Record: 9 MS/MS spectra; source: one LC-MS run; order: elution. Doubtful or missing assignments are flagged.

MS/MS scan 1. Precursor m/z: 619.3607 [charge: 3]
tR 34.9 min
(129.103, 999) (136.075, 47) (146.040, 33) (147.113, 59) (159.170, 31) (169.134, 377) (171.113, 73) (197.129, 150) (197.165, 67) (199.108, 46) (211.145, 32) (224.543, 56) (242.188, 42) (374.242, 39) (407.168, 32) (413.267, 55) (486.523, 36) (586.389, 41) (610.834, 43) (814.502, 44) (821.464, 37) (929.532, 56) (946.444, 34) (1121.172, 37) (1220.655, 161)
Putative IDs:
1. KIPVPTPGHDEVLVNIK | 90%
Monoisotopic mass: 1855.0567 Da
Error: +1.9 ppm
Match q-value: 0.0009
Source protein: alcohol dehydrogenase (SMACR_05994, A0A8S8ZUQ5)
Position in protein: 26-42
Species: Sordaria macrospora
Order not fixed by the main ion series: K1-I2, P3-T6, P7-H9, E11-V12, L13-V14, N15-I16
Ion assignments: 147.113 y1 | 374.242 y3 | 586.389 y5 | 814.502 y7 | 929.532 y8 | 1220.655 y11 | 610.834 y11²⁺ | 242.188 b2 | 129.103 y1-H2O | 211.145 b4-NH3²⁺

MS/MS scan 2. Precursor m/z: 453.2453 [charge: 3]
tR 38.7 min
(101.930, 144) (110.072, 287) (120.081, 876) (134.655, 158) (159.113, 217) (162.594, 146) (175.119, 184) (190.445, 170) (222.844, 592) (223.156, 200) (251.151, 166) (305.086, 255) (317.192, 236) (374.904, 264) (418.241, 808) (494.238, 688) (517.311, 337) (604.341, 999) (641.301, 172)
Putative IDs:
1. HLQDFLSVTAAR | 99%
Monoisotopic mass: 1356.7150 Da
Error: -0.7 ppm
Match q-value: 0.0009
Source protein: argininosuccinate lyase (SMACR_03590, A0A8S9A7M6)
Position in protein: 141-152
Species: Sordaria macrospora
Order not fixed by the main ion series: H1-L2, Q3-D4
Ion assignments: 175.119 y1 | 317.192 y3 | 418.241 y4 | 517.311 y5 | 604.341 y6 | 251.151 b2 | 494.238 b4 | 641.301 b5 | 223.156 a2 | 110.072 immonium H | 120.081 immonium F

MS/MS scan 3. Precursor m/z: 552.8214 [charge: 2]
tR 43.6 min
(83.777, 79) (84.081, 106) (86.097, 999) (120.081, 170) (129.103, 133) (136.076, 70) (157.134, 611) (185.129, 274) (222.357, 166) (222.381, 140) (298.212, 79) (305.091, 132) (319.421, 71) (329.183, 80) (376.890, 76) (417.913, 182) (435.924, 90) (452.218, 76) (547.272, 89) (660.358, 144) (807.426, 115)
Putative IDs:
1. AIIFIEAEAK | 90%
Monoisotopic mass: 1103.6227 Da
Error: +5.1 ppm
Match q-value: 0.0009
Source protein: L-tryptophan decarboxylase PsiD-like domain-containing protein (SMACR_08720, A0A8S8ZF21)
Position in protein: 393-402
Species: Sordaria macrospora
Order not fixed by the main ion series: A1-I2, E6-K10
Ion assignments: 547.272 y5 | 660.358 y6 | 807.426 y7 | 185.129 b2 | 298.212 b3 | 129.103 y1-H2O | 329.183 y3-H2O | 157.134 a2 | 84.081 immonium K-NH3 | 86.097 immonium L/I | 120.081 immonium F

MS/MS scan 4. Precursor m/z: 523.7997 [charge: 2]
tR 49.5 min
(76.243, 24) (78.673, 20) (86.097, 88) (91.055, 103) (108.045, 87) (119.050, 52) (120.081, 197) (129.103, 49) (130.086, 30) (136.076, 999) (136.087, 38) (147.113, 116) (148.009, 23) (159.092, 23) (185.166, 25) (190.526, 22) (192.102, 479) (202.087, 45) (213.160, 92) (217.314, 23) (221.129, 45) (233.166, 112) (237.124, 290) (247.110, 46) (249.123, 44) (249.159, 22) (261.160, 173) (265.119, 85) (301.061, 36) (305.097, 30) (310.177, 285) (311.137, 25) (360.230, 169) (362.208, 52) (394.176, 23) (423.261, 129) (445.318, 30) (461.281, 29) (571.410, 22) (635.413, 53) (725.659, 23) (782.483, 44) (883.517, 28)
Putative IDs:
1. YTFIVIYK | 99%
Monoisotopic mass: 1045.5848 Da
Error: +0.0 ppm
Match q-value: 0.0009
Source protein: Farnesyl diphosphate synthase (SMACR_03244, A0A8S9A2J7)
Position in protein: 185-192
Species: Sordaria macrospora
Order not fixed by the main ion series: Y1-T2, I4-V5
Ion assignments: 147.113 y1 | 310.177 y2 | 423.261 y3 | 635.413 y5 | 782.483 y6 | 265.119 b2 | 129.103 y1-H2O | 130.086 y1-NH3 | 247.110 b2-H2O | 394.176 b3-H2O | 237.124 a2 | 185.166 internal IV-CO | 213.160 internal IV | 221.129 internal TF-CO | 233.166 internal FI-CO | 249.123 internal TF | 261.160 internal FI | 360.230 internal FIV | 362.208 internal TFI | 86.097 immonium L/I | 120.081 immonium F | 136.076 immonium Y

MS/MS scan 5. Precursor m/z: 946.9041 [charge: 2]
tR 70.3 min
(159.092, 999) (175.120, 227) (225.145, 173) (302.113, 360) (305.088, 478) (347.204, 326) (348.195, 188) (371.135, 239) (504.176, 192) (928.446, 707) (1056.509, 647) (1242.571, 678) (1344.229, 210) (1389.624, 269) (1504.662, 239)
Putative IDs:
1. DSWDFGEGAGFYVDATR | 90%
Monoisotopic mass: 1891.8013 Da
Error: -4.0 ppm
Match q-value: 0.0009
Source protein: S-formylglutathione hydrolase (SMACR_02251, A0A8S8ZJR2)
Position in protein: 198-214
Species: Sordaria macrospora
Order not fixed by the main ion series: D1-W3, G6-E7, G8-A9, G10-D14, A15-T16
Ion assignments: 175.120 y1 | 347.204 y3 | 928.446 y8 | 1056.509 y10 | 1242.571 y12 | 1389.624 y13 | 1504.662 y14 | 504.176 b4 | 371.135 b3-H2O | 302.113 internal WD | 159.092 immonium W

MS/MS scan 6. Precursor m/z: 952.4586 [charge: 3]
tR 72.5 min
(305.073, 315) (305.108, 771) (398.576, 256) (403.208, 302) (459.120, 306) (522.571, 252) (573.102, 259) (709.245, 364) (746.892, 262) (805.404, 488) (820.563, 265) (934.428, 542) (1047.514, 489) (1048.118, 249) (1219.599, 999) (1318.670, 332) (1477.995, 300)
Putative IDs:
1. C(+57.02)PSDLHPM(+15.99)AQLSLAVTALEHTSSFAR | 60%
Ion assignments: 805.404 y7 | 403.208 y7²⁺ | 934.428 y8 | 1047.514 y9 | 1219.599 y11 | 1318.670 y12

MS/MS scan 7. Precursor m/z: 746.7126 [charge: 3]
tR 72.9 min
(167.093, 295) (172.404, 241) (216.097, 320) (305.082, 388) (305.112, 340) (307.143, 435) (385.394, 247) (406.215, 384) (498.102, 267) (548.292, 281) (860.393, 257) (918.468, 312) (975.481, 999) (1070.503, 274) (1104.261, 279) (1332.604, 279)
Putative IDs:
1. NTTAVFALSSGTLGGALEAAVC(+57.02)K | 90%
Monoisotopic mass: 2237.1362 Da
Error: -9.0 ppm
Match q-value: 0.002
Source protein: Survival protein SurE-like phosphatase/nucleotidase domain-containing protein (SMACR_03377, A0A8S8ZWI1)
Position in protein: 146-168
Species: Sordaria macrospora
Order not fixed by the main ion series: N1-T2, T3-L13, G15-E18, C22-K23
Ion assignments: 307.143 y2 | 406.215 y3 | 548.292 y5 | 918.468 y9 | 975.481 y10 | 216.097 b2

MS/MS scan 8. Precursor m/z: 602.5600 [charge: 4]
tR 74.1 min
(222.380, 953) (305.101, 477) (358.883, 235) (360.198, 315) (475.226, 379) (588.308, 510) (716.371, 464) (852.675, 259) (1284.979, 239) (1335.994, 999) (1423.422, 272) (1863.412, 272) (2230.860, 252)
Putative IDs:
1. WVVYMSQRTAELQVQLDNAR | 60%
Ion assignments: 360.198 y3 | 475.226 y4 | 588.308 y5 | 716.371 y6

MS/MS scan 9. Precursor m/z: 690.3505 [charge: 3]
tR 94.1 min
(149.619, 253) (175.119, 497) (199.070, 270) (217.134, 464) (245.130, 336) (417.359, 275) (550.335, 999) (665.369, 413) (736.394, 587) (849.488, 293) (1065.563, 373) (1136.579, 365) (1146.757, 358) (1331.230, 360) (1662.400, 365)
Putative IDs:
1. ESLDPFMLATDLADYLVR | 90%
Monoisotopic mass: 2068.0187 Da
Error: +5.3 ppm
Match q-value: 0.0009
Source protein: argininosuccinate lyase (SMACR_03590, A0A8S9A7M6)
Position in protein: 368-385
Species: Sordaria macrospora
Order not fixed by the main ion series: E1-L8, T10-D11, Y15-V17
Ion assignments: 175.119 y1 | 550.335 y4 | 665.369 y5 | 736.394 y6 | 849.488 y7 | 1065.563 y9 | 1136.579 y10 | 199.070 b2-H2O | 217.134 internal PF-CO | 245.130 internal PF

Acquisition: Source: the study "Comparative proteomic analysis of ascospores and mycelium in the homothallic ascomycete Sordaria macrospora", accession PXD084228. Material from Sordaria macrospora was analysed. The study compares the proteomes of wild-type Sordaria macrospora sexual spores (ascospores) and vegetative mycelium to understand spore stress resistance. Three biological replicates per stage were analysed by label-free quantitative LC-MS after gel fractionation of each sample. Sample conditions: genotype: wild type; medium: SWG medium. Proteins were cut into peptides with trypsin. MS2 spectra: HCD, acquired on Q Exactive HF.